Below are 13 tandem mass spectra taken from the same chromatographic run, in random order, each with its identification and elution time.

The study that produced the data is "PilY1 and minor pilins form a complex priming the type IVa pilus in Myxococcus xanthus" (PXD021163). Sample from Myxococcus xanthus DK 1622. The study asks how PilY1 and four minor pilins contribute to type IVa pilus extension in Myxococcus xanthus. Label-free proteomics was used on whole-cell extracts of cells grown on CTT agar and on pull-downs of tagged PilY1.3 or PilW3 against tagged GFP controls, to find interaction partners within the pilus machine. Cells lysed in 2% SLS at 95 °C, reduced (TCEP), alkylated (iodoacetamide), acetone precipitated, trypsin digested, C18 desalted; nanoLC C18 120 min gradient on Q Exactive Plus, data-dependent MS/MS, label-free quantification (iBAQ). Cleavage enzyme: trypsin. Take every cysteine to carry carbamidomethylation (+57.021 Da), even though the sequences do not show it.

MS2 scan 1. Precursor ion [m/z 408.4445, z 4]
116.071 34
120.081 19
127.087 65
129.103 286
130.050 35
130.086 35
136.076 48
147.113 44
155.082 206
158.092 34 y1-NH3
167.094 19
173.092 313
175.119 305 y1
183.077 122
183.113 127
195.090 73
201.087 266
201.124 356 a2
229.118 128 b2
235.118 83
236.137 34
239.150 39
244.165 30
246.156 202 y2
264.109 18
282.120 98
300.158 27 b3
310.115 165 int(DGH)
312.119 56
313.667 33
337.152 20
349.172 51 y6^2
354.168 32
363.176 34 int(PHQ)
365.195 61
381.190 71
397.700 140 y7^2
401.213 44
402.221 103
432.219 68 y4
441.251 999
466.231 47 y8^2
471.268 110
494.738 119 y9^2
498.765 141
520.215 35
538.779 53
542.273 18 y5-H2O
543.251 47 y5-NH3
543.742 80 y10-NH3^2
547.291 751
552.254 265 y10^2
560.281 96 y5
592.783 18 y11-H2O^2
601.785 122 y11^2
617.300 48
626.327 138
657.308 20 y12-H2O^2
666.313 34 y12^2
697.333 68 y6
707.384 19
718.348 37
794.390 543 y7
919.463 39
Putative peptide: VEAEVDGHPHQGEAR, near certain, 99%
RT (min): 7.8

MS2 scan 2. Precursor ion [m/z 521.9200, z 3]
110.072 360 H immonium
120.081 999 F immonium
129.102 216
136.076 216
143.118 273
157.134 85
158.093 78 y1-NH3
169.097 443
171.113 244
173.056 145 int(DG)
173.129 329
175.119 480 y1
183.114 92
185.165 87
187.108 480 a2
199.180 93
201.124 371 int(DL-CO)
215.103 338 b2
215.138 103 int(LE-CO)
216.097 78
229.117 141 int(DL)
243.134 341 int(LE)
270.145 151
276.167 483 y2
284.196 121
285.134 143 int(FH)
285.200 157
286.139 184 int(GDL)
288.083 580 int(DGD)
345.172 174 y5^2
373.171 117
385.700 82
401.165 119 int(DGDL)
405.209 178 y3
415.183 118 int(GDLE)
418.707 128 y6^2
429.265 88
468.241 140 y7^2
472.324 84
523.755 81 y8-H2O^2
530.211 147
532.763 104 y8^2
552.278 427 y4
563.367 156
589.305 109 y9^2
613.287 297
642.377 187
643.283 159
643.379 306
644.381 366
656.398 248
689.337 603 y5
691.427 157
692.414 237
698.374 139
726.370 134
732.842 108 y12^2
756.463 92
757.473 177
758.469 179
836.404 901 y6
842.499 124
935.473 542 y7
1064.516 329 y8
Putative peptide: VDGDLEVFHFETR, near certain, 99%
RT (min): 64.9

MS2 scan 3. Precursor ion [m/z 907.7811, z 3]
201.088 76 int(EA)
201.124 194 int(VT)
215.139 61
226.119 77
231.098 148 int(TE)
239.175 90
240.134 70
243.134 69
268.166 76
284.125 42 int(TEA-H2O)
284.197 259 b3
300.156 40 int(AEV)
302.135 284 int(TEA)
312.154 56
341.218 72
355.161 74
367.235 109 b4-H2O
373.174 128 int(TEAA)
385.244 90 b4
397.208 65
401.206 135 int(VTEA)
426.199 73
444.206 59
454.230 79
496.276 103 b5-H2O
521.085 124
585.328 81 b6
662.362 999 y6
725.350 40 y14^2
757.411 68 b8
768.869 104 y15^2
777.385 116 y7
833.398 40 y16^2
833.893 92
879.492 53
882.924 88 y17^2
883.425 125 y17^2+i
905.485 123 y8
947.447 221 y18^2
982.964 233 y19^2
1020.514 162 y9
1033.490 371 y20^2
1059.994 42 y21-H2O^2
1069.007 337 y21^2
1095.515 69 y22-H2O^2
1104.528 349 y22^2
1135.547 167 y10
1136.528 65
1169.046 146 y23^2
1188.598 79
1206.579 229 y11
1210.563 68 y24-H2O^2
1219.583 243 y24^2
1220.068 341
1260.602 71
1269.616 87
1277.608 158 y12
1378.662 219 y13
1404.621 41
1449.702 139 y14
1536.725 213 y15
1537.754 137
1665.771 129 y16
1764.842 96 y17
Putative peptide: ALVTEAATAEVESATAADDKDPFATAR, near certain, 99%
RT (min): 72.2

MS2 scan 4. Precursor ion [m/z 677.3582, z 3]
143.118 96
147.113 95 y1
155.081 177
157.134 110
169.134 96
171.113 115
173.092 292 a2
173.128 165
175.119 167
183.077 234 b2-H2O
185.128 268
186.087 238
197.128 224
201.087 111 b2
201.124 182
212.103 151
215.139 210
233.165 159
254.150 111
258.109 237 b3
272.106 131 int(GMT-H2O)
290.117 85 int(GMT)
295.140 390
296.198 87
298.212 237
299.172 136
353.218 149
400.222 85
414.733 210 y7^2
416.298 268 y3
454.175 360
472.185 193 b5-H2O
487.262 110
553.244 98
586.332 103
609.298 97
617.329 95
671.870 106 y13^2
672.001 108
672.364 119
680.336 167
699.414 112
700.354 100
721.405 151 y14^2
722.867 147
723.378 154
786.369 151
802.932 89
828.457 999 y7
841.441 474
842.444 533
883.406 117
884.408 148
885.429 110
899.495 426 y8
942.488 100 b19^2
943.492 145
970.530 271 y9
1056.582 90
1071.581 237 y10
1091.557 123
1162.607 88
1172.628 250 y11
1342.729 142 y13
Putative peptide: EAGMTVVGLTTAAPEADLRK, near certain, 99%
RT (min): 61.1

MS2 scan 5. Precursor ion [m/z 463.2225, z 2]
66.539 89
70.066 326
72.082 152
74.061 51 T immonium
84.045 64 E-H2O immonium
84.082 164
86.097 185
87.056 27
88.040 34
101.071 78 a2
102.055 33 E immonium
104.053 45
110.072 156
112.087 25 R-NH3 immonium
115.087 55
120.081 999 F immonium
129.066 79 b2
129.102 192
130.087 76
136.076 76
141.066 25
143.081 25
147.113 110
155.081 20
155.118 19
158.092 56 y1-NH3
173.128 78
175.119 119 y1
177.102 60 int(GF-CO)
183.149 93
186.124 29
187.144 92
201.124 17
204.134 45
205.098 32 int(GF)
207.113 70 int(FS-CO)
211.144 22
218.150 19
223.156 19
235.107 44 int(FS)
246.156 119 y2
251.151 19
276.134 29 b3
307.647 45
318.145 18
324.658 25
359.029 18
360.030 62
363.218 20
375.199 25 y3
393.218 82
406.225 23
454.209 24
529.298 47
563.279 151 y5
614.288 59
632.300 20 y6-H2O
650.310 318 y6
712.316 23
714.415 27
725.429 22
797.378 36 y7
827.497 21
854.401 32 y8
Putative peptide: AGFSTSEAR, near certain, 99%
RT (min): 14.3

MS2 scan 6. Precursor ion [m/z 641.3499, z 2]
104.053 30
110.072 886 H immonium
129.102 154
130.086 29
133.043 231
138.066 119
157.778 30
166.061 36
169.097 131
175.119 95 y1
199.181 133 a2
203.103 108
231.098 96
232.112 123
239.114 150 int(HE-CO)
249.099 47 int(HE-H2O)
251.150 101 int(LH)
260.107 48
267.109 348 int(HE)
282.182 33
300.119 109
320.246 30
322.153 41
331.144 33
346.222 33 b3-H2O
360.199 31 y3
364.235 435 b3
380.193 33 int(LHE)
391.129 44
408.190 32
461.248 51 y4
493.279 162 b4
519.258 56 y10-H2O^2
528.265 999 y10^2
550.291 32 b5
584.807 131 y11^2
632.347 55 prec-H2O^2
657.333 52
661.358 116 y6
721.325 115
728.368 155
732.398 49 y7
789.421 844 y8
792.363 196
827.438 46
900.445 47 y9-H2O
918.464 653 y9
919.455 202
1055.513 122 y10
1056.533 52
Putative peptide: LLHEGATVTQGR, near certain, 99%
RT (min): 16.2

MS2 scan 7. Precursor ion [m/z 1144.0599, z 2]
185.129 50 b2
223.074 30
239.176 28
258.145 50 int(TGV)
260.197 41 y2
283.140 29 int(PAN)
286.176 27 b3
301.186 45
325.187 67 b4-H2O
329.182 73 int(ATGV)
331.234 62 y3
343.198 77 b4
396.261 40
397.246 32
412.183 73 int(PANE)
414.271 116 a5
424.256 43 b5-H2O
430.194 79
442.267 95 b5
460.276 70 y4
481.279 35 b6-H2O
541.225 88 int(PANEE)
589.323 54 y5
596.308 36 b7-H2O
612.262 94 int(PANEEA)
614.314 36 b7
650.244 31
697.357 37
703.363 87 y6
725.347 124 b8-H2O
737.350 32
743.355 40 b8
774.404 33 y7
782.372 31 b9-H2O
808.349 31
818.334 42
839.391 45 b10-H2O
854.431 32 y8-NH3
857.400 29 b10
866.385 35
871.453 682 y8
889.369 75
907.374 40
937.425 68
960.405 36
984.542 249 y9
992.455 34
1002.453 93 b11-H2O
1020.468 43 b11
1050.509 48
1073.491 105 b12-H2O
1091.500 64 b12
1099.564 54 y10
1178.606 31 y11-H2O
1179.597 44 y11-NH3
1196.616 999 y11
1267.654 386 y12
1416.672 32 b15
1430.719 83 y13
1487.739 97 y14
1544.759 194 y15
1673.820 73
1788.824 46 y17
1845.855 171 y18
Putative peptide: LATGVGDEGGYAPDLPANEEALK, near certain, 99%
RT (min): 60.2

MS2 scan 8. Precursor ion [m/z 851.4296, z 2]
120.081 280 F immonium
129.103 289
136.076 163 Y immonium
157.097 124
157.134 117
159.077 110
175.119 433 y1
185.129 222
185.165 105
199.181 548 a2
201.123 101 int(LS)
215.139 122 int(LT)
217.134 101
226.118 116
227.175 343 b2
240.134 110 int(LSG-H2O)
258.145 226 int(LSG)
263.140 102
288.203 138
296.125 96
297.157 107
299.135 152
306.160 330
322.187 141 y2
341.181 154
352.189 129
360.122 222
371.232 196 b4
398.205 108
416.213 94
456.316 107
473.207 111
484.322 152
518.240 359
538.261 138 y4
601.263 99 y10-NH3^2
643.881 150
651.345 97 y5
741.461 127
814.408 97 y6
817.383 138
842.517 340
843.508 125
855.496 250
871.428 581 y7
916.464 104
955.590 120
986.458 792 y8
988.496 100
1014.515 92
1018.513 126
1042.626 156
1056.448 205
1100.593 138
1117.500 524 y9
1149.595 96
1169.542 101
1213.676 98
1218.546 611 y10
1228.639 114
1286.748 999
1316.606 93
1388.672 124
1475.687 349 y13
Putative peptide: LLSGLTMDGYLSEFR, near certain, 99%
Probably mixed in: GVSATPFSLTGSLPLVR (2+, m/z 851.48): b2 157.10, b5 416.21, y4 484.32, y7 741.46, y9 955.59, y10 1042.63, y12 1286.75
RT (min): 90.0

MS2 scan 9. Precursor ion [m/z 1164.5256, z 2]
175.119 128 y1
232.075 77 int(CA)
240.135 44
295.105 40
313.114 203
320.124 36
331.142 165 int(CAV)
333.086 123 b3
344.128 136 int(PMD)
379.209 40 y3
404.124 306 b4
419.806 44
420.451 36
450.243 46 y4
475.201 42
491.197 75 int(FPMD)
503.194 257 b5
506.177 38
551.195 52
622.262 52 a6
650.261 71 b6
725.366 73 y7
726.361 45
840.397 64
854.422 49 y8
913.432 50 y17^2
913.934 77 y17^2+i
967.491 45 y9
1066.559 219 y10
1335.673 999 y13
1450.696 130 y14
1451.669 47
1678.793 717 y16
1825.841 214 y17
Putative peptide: GDCAVFPMDPGDVLEFGAAGFR, near certain, 99%
RT (min): 112.4

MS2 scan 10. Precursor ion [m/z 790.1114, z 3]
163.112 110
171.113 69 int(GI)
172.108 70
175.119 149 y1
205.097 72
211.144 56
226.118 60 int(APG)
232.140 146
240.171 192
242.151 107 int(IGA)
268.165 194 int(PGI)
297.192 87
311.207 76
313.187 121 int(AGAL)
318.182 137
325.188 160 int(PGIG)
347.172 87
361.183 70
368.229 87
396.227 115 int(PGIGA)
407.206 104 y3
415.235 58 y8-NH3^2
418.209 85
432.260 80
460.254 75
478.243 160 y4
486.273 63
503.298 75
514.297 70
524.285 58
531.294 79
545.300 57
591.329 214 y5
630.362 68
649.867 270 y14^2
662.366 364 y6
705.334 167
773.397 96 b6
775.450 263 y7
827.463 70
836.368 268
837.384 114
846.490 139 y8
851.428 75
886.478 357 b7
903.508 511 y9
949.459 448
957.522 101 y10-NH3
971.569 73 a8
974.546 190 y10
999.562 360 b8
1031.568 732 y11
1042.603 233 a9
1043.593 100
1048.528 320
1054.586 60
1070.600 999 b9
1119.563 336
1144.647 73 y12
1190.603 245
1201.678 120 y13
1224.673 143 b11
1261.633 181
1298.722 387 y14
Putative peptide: TWRDTLLLAPGIGAGALALATMR, near certain, 99%
Probably mixed in: FGIAAAVLMCAIEGR (2+, m/z 789.91): b2 205.10, y2 232.14, b3 318.18, y3 361.18, b5 460.25, b6 531.29, y5 545.30, b7 630.36, y6 705.33, y8 949.46, y9 1048.53, y10 1119.56, y11 1190.60, y12 1261.63
RT (min): 113.1

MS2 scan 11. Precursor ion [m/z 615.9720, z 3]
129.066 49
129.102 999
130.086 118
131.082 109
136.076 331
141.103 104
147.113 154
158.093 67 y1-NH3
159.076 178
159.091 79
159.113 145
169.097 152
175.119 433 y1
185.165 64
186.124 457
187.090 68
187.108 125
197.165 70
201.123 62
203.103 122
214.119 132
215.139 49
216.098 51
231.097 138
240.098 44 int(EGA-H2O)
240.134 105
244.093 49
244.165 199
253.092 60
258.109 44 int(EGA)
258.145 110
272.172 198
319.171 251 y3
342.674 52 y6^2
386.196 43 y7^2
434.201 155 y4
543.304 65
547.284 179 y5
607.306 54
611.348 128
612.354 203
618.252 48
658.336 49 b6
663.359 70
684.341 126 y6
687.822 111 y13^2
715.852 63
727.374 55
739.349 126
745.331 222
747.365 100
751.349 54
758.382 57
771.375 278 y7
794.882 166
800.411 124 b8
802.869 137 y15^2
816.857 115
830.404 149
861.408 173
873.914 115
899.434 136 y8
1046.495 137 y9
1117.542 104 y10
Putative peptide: KITEEGAAFQSHLDGSR, near certain, 99%
RT (min): 30.9

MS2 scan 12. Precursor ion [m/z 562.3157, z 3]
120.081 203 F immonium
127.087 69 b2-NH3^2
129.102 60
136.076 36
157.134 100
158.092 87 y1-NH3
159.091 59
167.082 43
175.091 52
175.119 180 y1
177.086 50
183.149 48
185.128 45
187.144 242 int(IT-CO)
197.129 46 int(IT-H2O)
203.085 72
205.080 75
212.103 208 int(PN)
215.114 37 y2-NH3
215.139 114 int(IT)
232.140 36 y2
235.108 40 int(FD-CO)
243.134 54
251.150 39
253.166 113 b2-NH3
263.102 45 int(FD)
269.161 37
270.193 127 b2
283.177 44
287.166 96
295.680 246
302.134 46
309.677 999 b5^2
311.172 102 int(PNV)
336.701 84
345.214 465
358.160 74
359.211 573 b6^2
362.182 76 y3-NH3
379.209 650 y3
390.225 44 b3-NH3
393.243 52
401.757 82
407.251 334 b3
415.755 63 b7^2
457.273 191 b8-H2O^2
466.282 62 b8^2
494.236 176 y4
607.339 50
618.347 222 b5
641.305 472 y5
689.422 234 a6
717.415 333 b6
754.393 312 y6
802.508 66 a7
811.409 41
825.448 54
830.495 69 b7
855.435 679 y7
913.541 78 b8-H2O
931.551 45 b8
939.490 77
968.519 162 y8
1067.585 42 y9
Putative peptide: LRHPNVITIFDFGR, near certain, 99%
RT (min): 73.7

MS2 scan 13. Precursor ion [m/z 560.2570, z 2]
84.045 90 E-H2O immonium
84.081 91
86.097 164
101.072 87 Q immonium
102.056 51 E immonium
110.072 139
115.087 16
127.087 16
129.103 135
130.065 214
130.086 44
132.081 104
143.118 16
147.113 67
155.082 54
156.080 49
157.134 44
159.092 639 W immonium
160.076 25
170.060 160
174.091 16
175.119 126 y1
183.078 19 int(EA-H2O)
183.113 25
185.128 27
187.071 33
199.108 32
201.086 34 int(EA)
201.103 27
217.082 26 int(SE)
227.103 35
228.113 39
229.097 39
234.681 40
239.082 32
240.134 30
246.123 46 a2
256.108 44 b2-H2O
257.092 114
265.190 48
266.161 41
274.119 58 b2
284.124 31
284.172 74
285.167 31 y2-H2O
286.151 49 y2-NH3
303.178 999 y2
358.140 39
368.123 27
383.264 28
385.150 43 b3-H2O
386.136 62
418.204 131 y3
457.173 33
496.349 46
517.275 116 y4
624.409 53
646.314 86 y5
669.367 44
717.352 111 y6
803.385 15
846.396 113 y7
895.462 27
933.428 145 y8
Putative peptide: WSEAEVDQR, near certain, 99%
RT (min): 21.0